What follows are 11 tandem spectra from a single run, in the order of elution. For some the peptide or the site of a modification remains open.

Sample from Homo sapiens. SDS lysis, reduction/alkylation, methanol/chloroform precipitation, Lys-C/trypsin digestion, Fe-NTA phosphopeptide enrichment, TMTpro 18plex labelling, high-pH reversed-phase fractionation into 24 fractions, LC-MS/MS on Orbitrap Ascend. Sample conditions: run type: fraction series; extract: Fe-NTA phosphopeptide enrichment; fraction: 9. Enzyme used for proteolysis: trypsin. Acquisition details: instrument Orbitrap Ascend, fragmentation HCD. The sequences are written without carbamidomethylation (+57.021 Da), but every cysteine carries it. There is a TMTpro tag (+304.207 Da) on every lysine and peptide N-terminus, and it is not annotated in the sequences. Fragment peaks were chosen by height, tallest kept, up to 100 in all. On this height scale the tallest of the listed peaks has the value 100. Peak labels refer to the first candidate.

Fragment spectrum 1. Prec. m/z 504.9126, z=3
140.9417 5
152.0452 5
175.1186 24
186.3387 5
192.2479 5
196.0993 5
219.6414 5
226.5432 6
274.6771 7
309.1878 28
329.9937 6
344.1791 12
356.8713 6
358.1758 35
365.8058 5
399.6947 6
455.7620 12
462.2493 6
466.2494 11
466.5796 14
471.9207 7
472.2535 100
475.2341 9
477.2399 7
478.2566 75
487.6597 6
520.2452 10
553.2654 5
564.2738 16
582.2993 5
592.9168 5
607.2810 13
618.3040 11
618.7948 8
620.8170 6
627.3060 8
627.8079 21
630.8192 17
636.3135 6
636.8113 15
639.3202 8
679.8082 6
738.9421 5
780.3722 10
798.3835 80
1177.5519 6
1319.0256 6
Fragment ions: 175.1186 (y1), 274.6771 (b2++), 309.1878 (b3-H3PO4++), 358.1758 (b3++), 399.6947 (y7++), 472.2535 (p-H3PO4+++), 475.2341 (b5++), 477.2399 (y4), 564.2738 (y5), 620.8170 (b9-H3PO4++), 780.3722 (y7-H2O), 798.3835 (y7)
Rank 1: SRS[Phospho]PHSSQSR
Chance of being right: 60%

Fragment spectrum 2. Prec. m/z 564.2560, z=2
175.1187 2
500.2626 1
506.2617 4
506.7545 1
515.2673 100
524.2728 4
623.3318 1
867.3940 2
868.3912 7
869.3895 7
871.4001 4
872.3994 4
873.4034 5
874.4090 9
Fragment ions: 175.1187 (y1), 515.2673 (p-H3PO4++), 623.3318 (b4)
Rank 1: SSGSYS[Phospho]R
Chance of being right: 20%
Other candidates: SSGSY[Phospho]SR [10%]
Same sequence; the site is what is uncertain.

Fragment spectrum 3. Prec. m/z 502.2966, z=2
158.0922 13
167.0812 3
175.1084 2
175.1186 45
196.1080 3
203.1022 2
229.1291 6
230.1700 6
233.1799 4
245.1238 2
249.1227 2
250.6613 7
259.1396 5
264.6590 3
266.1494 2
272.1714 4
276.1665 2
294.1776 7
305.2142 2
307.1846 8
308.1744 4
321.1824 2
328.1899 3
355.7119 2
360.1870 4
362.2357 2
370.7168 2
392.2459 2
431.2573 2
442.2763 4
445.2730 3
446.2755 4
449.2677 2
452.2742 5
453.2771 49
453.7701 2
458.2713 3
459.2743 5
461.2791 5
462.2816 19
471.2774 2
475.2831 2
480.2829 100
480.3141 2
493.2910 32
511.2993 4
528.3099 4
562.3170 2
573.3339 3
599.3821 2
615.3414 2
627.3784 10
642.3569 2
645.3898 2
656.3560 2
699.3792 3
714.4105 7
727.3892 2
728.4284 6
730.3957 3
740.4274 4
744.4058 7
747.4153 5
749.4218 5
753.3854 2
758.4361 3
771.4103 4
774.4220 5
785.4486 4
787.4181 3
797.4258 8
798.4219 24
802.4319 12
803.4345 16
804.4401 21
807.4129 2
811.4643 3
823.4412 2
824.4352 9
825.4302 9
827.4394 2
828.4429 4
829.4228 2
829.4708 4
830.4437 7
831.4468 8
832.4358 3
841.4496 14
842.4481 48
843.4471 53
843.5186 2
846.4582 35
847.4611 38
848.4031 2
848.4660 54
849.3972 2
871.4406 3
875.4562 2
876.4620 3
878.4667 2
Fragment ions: 158.0922 (y1-NH3), 175.1186 (y1), 272.1714 (y2), 305.2142 (intact tag), 362.2357 (b1), 431.2573 (b2-H2O), 449.2677 (b2), 458.2713 (y4), 493.2910 (p-H2O++), 528.3099 (b3-H2O), 627.3784 (b4-H2O), 642.3569 (y6), 645.3898 (b4), 714.4105 (b5-H2O), 811.4643 (b6-H2O), 829.4708 (b6)
Rank 1: GSPVSPR
Chance of being right: 65%

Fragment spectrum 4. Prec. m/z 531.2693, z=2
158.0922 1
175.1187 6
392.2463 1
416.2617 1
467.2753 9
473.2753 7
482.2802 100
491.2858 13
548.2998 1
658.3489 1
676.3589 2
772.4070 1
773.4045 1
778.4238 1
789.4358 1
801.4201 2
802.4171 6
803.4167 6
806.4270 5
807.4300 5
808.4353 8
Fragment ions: 158.0922 (y1-NH3), 175.1187 (y1), 392.2463 (b1), 416.2617 (y4), 482.2802 (p-H3PO4++), 548.2998 (b3-H3PO4), 676.3589 (b5-H3PO4), 789.4358 (b6-H3PO4)
Rank 1: SSS[Phospho]GALR
Chance of being right: 45%
Other candidates: SS[Phospho]SGALR [40%]
Same sequence; the site is what is uncertain.
Protein: DNA (cytosine-5)-methyltransferase 1 (DNMT1, P26358)

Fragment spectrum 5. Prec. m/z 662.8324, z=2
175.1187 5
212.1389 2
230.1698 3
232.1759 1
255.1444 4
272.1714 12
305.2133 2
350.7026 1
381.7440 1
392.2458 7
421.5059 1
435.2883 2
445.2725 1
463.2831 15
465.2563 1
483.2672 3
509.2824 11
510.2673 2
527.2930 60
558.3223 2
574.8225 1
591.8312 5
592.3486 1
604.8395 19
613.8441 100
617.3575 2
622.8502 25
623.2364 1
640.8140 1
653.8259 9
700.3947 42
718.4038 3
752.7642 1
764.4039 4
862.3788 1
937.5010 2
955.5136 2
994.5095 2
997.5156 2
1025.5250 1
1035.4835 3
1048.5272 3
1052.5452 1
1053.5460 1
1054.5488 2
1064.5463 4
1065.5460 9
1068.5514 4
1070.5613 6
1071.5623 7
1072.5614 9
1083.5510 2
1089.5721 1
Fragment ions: 175.1187 (y1), 255.1444 (y2-NH3), 272.1714 (y2), 305.2133 (intact tag), 392.2458 (b1), 435.2883 (a2), 445.2725 (b2-H2O), 463.2831 (b2), 509.2824 (y5-H2O), 510.2673 (y5-NH3), 527.2930 (y5), 613.8441 (p-H3PO4++), 617.3575 (b4), 653.8259 (p-H2O++), 700.3947 (b5-H3PO4), 764.4039 (y8-H3PO4), 862.3788 (y8), 955.5136 (b8-H3PO4), 1035.4835 (b8-H2O)
Rank 1: SAPGT[Phospho]PGTPR
Chance of being right: 90%
Modified residues: phosphorylation on T5; Chemical formula: C47[13C]7H91N14[15N]2O20P; Bonds covered: 6 of 9; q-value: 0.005; Protein: Mitogen-activated protein kinase kinase kinase 11 (MAP3K11, Q16584); Stretches of unproven order: P3-G4, P6-T8

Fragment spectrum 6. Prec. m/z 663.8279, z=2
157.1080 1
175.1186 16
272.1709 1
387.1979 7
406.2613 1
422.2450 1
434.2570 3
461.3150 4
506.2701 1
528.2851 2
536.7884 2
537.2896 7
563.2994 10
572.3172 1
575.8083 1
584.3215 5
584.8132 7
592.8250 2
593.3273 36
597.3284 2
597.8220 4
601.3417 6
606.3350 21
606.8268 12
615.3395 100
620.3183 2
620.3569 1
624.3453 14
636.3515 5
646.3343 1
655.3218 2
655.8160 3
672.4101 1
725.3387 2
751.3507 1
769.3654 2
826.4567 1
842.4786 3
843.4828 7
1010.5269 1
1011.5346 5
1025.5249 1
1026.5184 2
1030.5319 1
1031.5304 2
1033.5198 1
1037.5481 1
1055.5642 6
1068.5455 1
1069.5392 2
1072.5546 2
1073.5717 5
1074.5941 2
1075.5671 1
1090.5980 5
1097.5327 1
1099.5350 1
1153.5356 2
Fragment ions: no assignments
Rank 1: no confident match

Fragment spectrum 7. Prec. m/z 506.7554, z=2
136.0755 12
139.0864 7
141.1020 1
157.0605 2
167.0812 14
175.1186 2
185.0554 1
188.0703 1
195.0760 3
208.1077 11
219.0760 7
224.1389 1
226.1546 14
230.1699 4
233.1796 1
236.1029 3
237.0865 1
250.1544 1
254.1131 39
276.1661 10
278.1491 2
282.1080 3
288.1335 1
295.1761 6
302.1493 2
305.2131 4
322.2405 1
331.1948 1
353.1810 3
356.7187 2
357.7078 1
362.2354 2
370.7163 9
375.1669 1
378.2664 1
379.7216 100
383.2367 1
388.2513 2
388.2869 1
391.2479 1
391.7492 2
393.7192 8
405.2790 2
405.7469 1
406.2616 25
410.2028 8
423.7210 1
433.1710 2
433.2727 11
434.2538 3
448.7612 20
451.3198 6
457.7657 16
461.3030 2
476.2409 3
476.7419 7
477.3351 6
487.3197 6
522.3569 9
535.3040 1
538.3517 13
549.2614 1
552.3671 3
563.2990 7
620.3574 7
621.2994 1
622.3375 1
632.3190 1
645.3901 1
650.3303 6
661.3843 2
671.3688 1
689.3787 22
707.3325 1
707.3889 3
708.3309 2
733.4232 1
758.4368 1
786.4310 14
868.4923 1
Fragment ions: no assignments
Rank 1: no reliable match

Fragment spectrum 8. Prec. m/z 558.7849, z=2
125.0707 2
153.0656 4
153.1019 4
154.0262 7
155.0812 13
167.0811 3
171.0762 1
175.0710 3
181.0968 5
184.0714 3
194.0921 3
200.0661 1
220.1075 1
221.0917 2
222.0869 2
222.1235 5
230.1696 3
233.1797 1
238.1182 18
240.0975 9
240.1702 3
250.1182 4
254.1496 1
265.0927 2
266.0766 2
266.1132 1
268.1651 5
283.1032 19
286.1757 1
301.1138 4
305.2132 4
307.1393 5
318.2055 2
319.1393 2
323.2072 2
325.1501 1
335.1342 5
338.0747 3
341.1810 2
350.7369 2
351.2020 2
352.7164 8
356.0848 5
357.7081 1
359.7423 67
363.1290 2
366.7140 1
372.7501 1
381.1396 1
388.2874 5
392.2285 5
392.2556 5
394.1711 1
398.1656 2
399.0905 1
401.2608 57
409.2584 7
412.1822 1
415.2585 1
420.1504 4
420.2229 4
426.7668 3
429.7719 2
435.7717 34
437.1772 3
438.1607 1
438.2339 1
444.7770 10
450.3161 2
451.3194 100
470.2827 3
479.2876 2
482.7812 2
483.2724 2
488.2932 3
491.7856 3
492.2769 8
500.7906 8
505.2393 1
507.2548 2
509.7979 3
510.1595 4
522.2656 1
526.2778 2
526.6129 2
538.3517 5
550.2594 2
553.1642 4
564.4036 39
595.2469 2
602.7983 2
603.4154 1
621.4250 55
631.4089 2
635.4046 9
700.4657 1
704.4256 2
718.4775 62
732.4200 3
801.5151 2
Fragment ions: no assignments
Rank 1: no reliable match

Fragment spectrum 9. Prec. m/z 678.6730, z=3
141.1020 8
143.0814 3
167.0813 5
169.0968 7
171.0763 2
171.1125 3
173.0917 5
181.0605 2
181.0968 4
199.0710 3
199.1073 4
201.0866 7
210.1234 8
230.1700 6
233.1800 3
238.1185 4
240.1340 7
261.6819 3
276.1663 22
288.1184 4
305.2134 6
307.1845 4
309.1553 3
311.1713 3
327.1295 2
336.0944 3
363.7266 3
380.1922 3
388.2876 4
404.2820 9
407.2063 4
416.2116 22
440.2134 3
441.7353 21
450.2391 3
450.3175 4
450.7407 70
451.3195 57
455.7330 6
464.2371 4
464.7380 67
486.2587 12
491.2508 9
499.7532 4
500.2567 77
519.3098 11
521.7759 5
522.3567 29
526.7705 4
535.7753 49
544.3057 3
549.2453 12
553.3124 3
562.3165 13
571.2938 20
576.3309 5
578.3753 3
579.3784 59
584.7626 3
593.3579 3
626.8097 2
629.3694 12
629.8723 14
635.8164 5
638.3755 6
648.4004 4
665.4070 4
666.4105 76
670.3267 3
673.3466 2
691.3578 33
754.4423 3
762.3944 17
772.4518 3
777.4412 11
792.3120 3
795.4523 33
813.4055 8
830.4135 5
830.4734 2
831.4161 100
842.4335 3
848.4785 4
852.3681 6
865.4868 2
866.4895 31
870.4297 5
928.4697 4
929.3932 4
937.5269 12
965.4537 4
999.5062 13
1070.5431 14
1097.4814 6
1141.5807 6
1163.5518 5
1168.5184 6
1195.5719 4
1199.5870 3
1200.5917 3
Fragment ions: no assignments
Rank 1: none found

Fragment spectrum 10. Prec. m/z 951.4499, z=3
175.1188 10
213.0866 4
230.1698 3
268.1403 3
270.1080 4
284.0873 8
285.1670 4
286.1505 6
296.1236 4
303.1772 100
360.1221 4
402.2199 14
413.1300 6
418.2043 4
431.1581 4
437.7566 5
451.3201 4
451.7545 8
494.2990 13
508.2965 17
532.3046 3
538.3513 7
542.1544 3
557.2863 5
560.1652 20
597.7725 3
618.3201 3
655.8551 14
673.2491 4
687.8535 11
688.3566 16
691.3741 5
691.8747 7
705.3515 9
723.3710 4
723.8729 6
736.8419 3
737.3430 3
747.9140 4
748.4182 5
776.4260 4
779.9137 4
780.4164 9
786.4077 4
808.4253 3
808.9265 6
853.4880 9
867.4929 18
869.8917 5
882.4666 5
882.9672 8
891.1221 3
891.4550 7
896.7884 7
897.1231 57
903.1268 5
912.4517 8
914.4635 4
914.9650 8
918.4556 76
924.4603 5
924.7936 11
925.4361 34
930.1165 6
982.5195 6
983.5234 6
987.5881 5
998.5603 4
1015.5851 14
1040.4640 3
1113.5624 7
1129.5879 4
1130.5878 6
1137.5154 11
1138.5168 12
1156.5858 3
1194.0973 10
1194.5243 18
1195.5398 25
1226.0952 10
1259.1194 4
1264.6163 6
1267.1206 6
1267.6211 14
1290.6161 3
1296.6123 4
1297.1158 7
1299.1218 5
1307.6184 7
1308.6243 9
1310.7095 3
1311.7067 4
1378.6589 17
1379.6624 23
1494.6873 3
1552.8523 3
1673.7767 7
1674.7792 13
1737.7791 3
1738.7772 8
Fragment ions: no assignments
Rank 1: no peptide assigned

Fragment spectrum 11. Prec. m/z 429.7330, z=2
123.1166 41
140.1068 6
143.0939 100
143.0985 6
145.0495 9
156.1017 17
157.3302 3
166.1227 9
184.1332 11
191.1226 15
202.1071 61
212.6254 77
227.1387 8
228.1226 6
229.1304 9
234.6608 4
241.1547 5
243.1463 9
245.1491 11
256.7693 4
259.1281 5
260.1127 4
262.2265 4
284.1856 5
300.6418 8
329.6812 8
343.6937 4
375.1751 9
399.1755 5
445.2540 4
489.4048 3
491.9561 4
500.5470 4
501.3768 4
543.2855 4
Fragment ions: no assignments
Rank 1: no reliable match